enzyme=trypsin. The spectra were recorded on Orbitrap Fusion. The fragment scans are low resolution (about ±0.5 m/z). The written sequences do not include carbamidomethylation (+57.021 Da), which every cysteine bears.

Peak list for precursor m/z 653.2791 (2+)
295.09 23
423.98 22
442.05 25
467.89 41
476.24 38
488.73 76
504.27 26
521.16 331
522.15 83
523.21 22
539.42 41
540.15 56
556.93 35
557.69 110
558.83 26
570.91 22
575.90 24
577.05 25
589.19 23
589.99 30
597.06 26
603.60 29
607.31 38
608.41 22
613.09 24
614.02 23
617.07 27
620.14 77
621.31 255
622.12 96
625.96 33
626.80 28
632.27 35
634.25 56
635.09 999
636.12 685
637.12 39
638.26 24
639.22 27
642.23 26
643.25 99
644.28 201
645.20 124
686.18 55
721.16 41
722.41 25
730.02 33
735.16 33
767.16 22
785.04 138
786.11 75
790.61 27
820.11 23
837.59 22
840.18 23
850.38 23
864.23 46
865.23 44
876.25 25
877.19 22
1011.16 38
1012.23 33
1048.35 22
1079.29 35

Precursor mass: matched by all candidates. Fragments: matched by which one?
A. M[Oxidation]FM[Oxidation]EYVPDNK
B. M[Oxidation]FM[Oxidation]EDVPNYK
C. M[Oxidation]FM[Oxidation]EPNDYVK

Select B (M[Oxidation]FM[Oxidation]EDVPNYK). Matched b and y fragment ions: 6 for A, 11 for B and 7 for C.

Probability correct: 99%
Annotation: b2 at 295.09, b3 at 442.05, y4 at 521.16, y4 isotope at 522.15, y5 at 620.14, precursor-H2O++ at 644.28, b5 at 686.18, y6 at 735.16, b6-H2O at 767.16, b6 at 785.04, b6 isotope at 786.11